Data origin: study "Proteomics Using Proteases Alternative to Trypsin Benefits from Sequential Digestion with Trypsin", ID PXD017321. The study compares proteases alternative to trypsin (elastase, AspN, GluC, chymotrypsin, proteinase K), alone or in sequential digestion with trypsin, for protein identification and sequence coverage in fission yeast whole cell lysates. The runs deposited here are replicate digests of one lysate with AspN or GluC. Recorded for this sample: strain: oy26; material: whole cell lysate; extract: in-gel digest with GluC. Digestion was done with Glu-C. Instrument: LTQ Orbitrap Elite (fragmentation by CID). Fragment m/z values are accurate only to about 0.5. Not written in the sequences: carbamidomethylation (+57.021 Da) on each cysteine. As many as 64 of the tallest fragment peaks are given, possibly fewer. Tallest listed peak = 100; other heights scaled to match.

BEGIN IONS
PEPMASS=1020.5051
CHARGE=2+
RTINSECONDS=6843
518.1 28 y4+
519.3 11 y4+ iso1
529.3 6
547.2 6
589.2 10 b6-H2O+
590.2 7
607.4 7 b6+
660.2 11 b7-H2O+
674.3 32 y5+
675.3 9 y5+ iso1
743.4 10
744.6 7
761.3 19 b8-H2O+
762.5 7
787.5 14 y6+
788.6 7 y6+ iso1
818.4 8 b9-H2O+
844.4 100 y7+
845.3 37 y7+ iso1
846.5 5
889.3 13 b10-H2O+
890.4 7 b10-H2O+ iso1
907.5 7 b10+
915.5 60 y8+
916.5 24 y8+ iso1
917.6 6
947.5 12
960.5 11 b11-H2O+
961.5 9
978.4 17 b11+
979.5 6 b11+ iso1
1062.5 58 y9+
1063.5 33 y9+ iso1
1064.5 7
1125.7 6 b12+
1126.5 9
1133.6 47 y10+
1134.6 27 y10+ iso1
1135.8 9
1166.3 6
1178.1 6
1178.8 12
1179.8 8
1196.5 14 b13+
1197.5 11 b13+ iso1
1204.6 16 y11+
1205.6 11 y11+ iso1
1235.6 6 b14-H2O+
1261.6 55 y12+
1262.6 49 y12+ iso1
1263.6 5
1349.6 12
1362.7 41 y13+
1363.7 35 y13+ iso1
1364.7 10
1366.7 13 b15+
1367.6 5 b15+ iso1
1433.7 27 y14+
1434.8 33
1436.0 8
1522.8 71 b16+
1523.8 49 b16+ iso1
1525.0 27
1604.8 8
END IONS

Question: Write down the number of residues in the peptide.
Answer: 20 amino acid residues.

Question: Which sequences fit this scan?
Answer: MGFTGLATGAAFAGLRPICE (confidence 99%)

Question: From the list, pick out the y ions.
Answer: y4, y5, y6, y7, y8, y9, y10, y11, y12, y13 and y14.